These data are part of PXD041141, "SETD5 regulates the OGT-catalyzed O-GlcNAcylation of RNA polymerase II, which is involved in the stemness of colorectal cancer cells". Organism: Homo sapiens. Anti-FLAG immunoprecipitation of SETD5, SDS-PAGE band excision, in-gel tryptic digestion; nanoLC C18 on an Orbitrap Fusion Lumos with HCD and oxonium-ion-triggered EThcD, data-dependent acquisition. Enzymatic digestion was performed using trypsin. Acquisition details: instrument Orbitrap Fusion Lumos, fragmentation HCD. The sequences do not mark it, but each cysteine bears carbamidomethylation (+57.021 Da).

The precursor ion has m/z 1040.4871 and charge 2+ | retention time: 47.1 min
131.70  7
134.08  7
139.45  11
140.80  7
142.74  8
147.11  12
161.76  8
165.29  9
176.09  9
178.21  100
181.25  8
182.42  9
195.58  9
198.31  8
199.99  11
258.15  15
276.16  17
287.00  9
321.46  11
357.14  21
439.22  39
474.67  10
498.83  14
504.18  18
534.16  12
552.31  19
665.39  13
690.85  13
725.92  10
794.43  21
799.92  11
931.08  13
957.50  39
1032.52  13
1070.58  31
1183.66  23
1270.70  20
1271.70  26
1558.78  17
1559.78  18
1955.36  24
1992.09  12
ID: ESSAM(ox)CQSLLYELLYEK
Probability: 99%
Calculated mass: 2078.9540 Da; Mass error: +2.7 ppm; Cleavages seen: 11 of 16; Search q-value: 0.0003; Measured neutral mass: 2078.960 Da; Residues the ladder does not order: E1-M5, C6-Q7
Labelled peaks:
y1 147.11
y2 276.16
y3 439.22
y4 552.31
y5 665.39
y6 794.43
y7 957.50
y8 1070.58
y9 1183.66
y10 1270.70
y12 1558.78
y2-H2O 258.15
b4-H2O 357.14
b5-H2O 504.18
y10 13C 1271.70
y12 13C 1559.78